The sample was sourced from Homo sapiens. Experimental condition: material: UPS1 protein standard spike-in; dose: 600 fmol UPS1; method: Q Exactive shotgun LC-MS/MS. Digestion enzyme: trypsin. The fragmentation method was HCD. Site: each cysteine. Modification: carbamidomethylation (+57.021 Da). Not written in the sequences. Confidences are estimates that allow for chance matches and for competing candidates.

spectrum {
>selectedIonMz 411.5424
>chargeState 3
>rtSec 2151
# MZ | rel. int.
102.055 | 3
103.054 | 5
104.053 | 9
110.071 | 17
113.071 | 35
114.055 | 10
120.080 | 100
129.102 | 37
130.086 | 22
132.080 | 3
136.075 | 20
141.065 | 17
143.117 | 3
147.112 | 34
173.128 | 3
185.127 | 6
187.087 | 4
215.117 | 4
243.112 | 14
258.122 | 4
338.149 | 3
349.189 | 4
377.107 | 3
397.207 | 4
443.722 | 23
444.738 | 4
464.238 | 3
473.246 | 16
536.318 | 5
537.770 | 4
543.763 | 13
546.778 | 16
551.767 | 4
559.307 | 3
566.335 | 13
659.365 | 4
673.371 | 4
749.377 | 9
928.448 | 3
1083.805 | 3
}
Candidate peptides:
#1 (+43.01)-PFGNTHNKFK - 0.99
Elemental formula: C56H81N17O15 | Calculated mass: 1231.6098 Da | Precursor error: -3.6 ppm | Cleavages seen: 6 of 9 | Order not fixed by the main ion series: N4-T5, N7-F9
Ion assignments: 110.071 is imm. H | 113.071 is a1 | 120.080 is imm. F | 129.102 is y1-H2O | 130.086 is y1-NH3 | 141.065 is b1 | 147.112 is y1 | 444.738 is y7++ | 464.238 is y8-H2O++ | 473.246 is y8++ | 536.318 is y4 | 537.770 is y9-H2O++ | 543.763 is b9++ | 546.778 is y9++ | 673.371 is y5 | 928.448 is y8-NH3